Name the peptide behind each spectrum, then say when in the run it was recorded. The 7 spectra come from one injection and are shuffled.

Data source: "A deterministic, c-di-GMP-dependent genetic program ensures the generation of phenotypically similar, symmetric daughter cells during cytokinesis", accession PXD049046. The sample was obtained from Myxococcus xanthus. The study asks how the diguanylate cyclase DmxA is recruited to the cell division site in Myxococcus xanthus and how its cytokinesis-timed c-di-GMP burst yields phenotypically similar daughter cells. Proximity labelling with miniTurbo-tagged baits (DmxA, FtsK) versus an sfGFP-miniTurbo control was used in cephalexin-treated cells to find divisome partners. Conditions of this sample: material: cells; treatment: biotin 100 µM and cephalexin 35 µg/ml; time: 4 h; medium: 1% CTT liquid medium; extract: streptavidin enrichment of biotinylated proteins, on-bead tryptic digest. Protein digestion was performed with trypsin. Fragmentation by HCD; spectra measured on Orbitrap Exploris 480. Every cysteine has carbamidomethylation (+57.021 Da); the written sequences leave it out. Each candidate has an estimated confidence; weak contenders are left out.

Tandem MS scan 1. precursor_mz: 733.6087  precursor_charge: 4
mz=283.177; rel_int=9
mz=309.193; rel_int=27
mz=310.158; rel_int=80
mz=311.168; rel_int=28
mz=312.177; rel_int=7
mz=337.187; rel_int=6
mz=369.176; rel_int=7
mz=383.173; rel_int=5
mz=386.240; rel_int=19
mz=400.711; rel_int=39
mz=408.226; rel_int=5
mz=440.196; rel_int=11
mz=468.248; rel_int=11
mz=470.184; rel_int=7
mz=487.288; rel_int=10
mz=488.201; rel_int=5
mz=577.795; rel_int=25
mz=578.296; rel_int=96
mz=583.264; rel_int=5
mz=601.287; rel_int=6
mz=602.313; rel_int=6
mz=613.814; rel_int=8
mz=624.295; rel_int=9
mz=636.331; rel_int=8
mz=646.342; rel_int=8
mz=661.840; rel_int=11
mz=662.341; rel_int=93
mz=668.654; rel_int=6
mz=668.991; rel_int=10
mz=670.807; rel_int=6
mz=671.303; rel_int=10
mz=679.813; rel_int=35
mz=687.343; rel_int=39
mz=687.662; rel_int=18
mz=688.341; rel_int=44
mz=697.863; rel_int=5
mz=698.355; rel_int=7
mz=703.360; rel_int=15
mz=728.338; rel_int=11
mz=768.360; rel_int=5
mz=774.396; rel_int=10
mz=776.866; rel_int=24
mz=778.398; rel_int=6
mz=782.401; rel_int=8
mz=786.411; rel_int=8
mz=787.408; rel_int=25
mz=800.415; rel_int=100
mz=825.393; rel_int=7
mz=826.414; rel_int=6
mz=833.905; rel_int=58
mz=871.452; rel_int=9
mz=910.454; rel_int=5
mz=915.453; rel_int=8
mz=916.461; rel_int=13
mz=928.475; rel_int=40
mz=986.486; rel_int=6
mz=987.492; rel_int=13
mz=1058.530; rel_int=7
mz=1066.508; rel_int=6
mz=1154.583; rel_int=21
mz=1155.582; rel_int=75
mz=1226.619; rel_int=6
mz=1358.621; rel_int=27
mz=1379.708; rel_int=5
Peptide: SDNDTKKPTGDAQPPPK[+226.0776]GAPTDTPAAK
Match probability: 0.90
Peak identities:
800.415,y8
928.475,y10
400.711,y8++
679.813,b13++
1358.621,b13
787.408,y14++
776.866,b15++
386.240,y4
687.662,b18+++
703.360,y7
728.338,b14++
487.288,y5
668.991,b17+++ 13C
774.396,int. PPPK[+226.0776]GA
671.303,b13-NH3++
871.452,y9
646.342,int. PPPK[+226.0776]
782.401,y8-H2O
825.393,b16++
1066.508,b19++
778.398,y14-H2O++
602.313,y6
670.807,b13-H2O++
668.654,b17+++
768.360,b15-NH3++
1379.708,y12
910.454,y25+++
Retention time: 14.1 min

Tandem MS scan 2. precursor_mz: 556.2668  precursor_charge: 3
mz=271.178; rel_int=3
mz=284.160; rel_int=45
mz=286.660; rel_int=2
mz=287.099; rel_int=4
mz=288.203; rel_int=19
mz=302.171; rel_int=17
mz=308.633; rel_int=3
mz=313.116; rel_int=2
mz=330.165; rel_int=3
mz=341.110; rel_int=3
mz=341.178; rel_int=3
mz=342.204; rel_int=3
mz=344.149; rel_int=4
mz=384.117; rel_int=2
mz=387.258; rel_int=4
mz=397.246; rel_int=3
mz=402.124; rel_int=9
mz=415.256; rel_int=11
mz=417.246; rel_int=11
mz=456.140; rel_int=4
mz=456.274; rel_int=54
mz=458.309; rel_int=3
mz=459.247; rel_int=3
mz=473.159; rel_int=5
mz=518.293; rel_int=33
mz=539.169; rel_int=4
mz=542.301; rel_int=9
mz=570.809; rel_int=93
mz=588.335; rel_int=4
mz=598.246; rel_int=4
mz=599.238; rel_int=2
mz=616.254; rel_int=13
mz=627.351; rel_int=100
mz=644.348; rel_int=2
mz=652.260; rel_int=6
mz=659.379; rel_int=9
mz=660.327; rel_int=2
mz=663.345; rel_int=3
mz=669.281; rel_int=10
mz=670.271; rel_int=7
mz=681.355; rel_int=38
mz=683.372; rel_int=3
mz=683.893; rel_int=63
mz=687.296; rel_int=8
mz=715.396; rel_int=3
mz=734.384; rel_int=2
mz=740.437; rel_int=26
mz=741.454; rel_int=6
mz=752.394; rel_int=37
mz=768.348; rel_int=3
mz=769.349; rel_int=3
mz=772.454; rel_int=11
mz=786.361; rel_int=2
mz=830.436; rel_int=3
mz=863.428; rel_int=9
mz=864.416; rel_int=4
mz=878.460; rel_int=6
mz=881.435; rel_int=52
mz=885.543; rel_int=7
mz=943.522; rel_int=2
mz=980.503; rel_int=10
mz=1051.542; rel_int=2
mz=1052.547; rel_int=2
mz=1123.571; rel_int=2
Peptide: TIN[+0.9840]GNDAVEAYTELR
Match probability: 0.95
Peak identities:
881.435,y7
681.355,y5
752.394,y6
518.293,y4
288.203,y2
302.171,a3
616.254,b6
417.246,y3
669.281,b7-H2O
980.503,y8
863.428,y7-H2O
402.124,int. N[+0.9840]GND
687.296,b7
670.271,b7-NH3
287.099,int. N[+0.9840]GN
598.246,b6-H2O
864.416,y7-NH3
341.178,y5++
663.345,y5-H2O
330.165,b3
271.178,y2-NH3
768.348,b8-H2O
786.361,b8
734.384,y6-H2O
1052.547,y9 13C
1051.542,y9
Retention time: 23.3 min

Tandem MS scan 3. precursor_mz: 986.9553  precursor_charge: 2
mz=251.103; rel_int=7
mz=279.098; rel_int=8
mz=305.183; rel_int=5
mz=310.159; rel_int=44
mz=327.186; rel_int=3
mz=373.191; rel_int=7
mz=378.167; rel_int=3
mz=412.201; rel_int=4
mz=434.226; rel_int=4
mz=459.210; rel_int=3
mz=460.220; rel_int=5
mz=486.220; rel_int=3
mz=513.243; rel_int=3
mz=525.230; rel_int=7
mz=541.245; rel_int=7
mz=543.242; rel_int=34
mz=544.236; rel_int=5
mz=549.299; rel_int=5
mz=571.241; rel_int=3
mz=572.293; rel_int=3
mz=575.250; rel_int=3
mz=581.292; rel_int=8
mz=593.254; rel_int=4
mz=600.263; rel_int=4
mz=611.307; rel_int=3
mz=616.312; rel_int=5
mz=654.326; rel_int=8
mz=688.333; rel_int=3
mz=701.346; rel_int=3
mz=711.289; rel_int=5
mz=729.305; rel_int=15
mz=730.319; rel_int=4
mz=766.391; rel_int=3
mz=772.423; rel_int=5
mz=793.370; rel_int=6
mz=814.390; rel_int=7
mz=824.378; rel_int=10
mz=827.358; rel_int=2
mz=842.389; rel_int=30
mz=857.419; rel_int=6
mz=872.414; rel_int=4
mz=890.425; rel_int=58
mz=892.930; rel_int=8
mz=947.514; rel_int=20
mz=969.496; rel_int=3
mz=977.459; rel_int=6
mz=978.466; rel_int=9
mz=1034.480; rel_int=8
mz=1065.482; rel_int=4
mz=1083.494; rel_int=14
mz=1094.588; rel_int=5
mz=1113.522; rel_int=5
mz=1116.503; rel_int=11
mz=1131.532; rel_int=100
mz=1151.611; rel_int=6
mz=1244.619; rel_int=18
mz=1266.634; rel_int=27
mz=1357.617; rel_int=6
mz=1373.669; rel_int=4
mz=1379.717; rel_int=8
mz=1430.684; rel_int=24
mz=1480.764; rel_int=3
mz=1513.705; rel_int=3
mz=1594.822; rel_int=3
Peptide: GMK[+226.0776]GELPGSPPDFEASK
Match probability: 0.90
Peak identities:
1131.532,y11
890.425,y8
543.242,b3
842.389,b6
1430.684,y14
1244.619,y12
729.305,b5
1083.494,b9
824.378,b6-H2O
581.292,y5
892.930,y15++
1034.480,y10
654.326,int. K[+226.0776]GEL
541.245,int. K[+226.0776]GE
814.390,a6
525.230,b3-H2O
977.459,y9
793.370,y7
1113.522,y11-H2O
305.183,y3
711.289,b5-H2O
600.263,b4
1373.669,y13
1065.482,b9-H2O
412.201,int. K[+226.0776]G
434.226,y4
872.414,y8-H2O
486.220,int. MK[+226.0776]
Retention time: 25.4 min

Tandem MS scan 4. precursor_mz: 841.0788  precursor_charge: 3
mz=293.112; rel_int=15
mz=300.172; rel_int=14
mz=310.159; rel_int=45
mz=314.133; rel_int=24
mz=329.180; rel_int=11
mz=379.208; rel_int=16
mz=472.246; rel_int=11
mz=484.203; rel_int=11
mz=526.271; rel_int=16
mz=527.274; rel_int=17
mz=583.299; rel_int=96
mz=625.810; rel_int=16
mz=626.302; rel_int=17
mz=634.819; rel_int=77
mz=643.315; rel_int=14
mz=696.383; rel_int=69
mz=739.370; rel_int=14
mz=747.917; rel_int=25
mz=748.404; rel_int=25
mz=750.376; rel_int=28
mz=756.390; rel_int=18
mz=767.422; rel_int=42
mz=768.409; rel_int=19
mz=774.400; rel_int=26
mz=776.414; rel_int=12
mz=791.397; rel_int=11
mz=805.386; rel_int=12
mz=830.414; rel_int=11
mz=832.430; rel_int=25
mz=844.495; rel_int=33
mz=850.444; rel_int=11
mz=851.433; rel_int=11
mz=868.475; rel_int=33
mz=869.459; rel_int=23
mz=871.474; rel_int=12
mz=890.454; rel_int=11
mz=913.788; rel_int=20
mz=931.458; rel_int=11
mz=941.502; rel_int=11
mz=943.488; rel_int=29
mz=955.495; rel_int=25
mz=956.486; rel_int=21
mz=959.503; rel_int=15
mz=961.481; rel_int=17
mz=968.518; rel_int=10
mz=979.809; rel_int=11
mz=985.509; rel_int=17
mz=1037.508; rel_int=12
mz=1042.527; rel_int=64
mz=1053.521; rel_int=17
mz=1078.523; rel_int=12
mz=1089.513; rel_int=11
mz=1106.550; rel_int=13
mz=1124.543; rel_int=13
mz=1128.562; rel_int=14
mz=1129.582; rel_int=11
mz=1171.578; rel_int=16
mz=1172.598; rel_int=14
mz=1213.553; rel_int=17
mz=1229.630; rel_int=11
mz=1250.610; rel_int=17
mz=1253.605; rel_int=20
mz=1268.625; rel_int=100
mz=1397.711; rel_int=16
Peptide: LVLNDSAFTYEPESSTALGFGFR
Match probability: 0.95
Peak identities:
1268.625,y12
583.299,y5
634.819,y12++
696.383,y6
1042.527,y10
767.422,y7
868.475,y8
943.488,b9-H2O
955.495,y9
314.133,int. PES
1253.605,b11
1250.610,y12-H2O
626.302,y12-NH3++
961.481,b9
526.271,y4
625.810,y12-H2O++
379.208,y3
1171.578,y11
293.112,int. YE
1124.543,b10
1106.550,b10-H2O
1089.513,y20-H2O++
850.444,y8-H2O
851.433,y8-NH3
931.458,y17-H2O++
Retention time: 34.8 min

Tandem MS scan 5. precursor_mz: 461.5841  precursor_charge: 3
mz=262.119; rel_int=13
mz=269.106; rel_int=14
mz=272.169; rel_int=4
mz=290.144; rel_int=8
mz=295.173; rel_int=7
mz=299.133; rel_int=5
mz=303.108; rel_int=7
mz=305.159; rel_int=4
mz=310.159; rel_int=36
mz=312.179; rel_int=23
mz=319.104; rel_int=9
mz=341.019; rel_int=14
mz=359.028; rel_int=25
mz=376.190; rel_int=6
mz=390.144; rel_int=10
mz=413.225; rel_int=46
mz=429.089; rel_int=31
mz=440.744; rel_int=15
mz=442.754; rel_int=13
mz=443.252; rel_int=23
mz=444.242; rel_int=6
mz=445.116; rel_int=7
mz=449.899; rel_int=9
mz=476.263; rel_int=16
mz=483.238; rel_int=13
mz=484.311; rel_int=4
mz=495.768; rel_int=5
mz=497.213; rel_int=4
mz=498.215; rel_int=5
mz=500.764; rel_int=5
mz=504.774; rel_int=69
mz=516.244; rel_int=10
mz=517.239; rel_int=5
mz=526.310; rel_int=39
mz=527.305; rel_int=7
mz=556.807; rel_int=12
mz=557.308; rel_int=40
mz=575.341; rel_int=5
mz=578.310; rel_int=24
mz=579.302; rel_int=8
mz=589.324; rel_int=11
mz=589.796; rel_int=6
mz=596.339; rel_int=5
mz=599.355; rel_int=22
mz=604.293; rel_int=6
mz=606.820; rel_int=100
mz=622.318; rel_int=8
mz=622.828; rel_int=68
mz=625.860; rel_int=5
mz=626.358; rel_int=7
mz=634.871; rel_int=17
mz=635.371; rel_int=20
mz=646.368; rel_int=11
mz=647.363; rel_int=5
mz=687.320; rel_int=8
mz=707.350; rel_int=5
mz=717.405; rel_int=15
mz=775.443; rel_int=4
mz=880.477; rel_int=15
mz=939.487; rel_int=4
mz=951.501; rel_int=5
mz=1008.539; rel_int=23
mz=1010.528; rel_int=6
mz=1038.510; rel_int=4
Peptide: GLGFGAK[+226.0776]ITHR
Match probability: 0.90
Peak identities:
606.820,y9++
504.774,y7++
413.225,y3
526.310,y4
578.310,y8++
1008.539,y7
312.179,y2
476.263,y6++
440.744,y5++
880.477,y5
483.238,int. GAK[+226.0776]
262.119,int. GFG
495.768,y7-H2O++
Retention time: 24.5 min

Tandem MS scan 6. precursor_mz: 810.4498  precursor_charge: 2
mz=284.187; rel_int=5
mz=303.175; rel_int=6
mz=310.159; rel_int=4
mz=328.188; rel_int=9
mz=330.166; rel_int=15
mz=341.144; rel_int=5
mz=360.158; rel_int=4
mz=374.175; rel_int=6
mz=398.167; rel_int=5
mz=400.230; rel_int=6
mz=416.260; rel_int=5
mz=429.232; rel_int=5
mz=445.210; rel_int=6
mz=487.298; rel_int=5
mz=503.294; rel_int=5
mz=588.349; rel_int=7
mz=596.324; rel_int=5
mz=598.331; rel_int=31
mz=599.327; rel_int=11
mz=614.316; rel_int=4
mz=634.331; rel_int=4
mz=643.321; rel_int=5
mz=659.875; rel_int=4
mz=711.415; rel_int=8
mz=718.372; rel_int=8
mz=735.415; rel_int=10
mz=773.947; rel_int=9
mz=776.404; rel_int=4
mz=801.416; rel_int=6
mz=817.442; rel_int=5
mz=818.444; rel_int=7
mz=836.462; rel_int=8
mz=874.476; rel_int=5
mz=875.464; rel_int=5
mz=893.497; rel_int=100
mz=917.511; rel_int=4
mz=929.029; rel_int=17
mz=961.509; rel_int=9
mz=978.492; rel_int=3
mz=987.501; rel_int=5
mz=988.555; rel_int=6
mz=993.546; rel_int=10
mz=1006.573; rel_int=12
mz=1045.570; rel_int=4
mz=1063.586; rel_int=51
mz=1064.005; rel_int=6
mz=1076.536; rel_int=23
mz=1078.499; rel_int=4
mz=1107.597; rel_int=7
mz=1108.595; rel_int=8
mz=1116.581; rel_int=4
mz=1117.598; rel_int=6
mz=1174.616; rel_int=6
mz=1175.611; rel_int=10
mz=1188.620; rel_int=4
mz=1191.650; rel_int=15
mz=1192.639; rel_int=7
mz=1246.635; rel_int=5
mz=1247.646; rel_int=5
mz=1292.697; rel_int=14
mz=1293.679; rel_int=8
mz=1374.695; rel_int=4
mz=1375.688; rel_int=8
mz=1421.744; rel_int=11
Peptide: VVETQGLGTFTALQR
Match probability: 0.90
Peak identities:
893.497,y8
1063.586,y10
330.166,int. VET
1191.650,y11
1292.697,y12
1006.573,y9
1421.744,y13
735.415,y6
328.188,b3
836.462,y7
588.349,y5
818.444,y7-H2O
988.555,y9-H2O
303.175,y2
1174.616,y11-NH3
875.464,y8-H2O
416.260,y3
487.298,y4
596.324,y11++
429.232,b4
614.316,b6
1045.570,y10-H2O
Retention time: 25.0 min

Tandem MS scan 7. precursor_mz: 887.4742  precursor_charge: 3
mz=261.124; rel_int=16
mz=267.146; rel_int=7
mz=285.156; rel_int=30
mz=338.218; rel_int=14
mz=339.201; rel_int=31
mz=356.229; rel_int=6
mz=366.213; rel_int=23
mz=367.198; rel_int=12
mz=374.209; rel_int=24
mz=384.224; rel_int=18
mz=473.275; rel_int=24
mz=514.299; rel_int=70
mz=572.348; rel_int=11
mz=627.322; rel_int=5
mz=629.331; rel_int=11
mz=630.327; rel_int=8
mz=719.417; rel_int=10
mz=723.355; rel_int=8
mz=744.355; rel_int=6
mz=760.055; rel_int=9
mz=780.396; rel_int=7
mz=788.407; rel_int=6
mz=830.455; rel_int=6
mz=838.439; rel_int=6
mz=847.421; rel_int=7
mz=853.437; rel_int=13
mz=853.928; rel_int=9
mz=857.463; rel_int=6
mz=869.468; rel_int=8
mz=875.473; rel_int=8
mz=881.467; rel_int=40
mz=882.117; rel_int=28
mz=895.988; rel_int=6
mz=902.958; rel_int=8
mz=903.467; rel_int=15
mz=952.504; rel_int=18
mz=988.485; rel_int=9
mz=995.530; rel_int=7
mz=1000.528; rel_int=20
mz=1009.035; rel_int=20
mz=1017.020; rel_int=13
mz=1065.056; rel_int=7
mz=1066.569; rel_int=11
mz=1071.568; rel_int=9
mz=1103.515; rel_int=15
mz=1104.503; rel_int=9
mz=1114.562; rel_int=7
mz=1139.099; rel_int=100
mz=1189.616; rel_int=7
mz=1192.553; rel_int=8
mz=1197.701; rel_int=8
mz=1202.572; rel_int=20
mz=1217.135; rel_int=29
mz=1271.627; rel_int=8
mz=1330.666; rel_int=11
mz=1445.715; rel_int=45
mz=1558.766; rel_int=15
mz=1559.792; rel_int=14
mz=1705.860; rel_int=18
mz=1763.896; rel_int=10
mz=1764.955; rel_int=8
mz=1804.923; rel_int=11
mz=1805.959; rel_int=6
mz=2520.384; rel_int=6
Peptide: QVGVPYIVVFLN[+0.9840]KVDMLDDPELR
Match probability: 0.99
Peak identities:
1139.099,y19++
514.299,y4
1445.715,y12
881.467,precursor-H2O+++
285.156,b3
1217.135,y21++
374.209,int. PYI
473.275,int. VPYI
366.213,b4-H2O
1000.528,y17-NH3++
1202.572,y10
1009.035,y17++
1705.860,y14
384.224,b4
952.504,y16++
261.124,int. PY
1558.766,y13
1103.515,y9
903.467,y15++ 13C
853.437,y14++
367.198,b4-NH3
572.348,int. PYIVV
1804.923,y15
629.331,y5
1330.666,y11
719.417,int. PYIVVF
988.485,y8
902.958,y15++
723.355,y12++
1197.701,b11-H2O
1065.056,b19-H2O++
267.146,b3-H2O
356.229,a4
744.355,y6
627.322,b6-NH3
Retention time: 40.2 min